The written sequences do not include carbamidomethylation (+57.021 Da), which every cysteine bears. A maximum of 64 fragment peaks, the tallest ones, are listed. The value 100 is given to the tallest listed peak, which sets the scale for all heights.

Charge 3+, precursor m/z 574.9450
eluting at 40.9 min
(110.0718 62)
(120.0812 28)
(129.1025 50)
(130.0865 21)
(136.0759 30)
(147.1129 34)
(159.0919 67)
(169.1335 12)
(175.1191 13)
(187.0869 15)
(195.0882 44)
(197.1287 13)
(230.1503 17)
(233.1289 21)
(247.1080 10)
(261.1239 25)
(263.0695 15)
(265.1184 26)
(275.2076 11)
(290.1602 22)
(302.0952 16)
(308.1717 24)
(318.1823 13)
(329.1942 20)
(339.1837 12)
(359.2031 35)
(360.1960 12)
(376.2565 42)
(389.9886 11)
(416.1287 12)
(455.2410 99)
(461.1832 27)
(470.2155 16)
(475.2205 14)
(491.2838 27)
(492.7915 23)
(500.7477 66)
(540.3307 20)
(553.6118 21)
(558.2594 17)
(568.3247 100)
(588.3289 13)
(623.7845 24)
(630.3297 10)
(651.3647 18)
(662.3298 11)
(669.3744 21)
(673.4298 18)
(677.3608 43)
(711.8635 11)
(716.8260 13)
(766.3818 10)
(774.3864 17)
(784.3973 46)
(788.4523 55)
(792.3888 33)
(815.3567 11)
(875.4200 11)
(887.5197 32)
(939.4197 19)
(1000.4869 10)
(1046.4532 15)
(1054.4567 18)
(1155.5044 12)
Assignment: HGLFITDM[+15.9949]DWDTKK (confidence 0.99)
Chemical formula: C77H115N19O24S | Error: +2.8 ppm | Bond coverage: 12 of 13 | Residues whose order the peaks leave open: H1-G2
Peak identities:
b(5) 568.3247
b(4) 455.2410
imm W 159.0919
imm H 110.0718
y(1)-H2O 129.1025
b(7) 784.3973
b(2) 195.0882
y(5) 677.3608
y(3) 376.2565
y(1) 147.1129
y(6) 792.3888
imm F 120.0812
y(4) 491.2838
b(3) 308.1717
b(3)-H2O 290.1602
y(1)-NH3 130.0865
b(6) 669.3744
precursor-CH4SO(3+) 553.6118
a(5) 540.3307
y(7) 939.4197
b(6)-H2O 651.3647
y(8) 1054.4567
int(TK) 230.1503
y(6)-H2O 774.3864
y(7)(2+) 470.2155
b(9) 1046.4532
int(DM[+15.9949]) 263.0695
int(GLF) 318.1823
y(9) 1155.5044
y(5)(2+) 339.1837
y(7)-CH4SO 875.4200
y(2) 275.2076
b(7)-H2O 766.3818

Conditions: The origin of the sample is Homo sapiens. The experiment used HCD for fragmentation.